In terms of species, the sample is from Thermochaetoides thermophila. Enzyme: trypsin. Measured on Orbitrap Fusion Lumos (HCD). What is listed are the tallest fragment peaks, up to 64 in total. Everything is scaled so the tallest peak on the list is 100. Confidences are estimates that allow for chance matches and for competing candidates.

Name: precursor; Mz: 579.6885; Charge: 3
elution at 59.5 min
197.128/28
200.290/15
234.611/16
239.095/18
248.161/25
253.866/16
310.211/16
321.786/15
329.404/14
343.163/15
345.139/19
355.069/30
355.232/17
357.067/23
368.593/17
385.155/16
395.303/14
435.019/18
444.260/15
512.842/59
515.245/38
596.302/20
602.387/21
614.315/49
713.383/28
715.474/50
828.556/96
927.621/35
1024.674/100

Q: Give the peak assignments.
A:
248.16,y2
602.39,y5
715.47,y6
828.56,y7
927.62,y8
1024.67,y9
512.84,y9 2+
515.25,b5
614.32,b6
713.38,b7
596.30,b6-H2O
197.13,internal-VP
310.21,internal-PVL
343.16,internal-NEV
345.14,internal-TNE
355.23,internal-LLQ

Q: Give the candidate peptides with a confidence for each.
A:
1) VATNEVVPVLLQLLTK	firm

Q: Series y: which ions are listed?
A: y2, y5, y6, y7, y8 and y9.

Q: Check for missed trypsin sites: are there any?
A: Missed cleavages: none.

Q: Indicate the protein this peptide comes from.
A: Importin-95 (CTHT_0012280, G0S143, Chaetomium thermophilum), residues 322 to 337.